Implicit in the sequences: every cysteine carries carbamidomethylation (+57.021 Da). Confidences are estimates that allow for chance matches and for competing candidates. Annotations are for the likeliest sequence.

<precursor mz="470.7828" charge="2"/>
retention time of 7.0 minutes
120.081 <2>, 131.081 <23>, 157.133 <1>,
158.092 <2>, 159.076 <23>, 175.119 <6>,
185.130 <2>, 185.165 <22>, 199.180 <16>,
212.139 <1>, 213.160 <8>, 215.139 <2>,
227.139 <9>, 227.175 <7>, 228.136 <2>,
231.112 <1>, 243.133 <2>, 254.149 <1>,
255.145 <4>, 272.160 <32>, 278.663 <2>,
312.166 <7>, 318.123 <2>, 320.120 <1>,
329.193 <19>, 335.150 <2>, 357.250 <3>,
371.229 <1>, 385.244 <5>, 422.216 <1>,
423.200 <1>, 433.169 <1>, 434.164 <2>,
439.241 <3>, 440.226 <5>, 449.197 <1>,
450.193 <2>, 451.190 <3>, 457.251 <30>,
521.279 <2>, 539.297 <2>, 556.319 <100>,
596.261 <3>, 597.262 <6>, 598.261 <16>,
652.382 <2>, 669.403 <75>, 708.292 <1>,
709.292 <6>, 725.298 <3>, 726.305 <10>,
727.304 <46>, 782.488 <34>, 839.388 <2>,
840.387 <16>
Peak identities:
175.119  y(1) +R
329.193  y(3) +GP
457.251  y(4) +Q
556.319  y(5) +V
278.663  y(5)++
782.488  y(7) +LI
159.076  b(2) +SA
272.160  b(3) +L
385.244  b(4) +I
158.092  y(1)-NH3
255.145  y(2)-NH3
312.166  y(3)-NH3
439.241  y(4)-H2O
440.226  y(4)-NH3
539.297  y(5)-NH3
652.382  y(6)-NH3
254.149  b(3)-H2O
131.081  a(2)
357.250  a(4)
157.133  internal-AL-CO
185.130  internal-AL
185.165  internal-IV-CO
199.180  internal-LI-CO
213.160  internal-IV
227.175  internal-LI
228.136  internal-VQ
Best match: SALIVQGPR (almost certain)
Mods: none | Backbone bonds with an ion: 6 of 8 | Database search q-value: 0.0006

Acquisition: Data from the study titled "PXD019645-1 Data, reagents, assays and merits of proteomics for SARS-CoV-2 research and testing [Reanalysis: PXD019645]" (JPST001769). Digestion: trypsin. Data acquired on Orbitrap Fusion Lumos.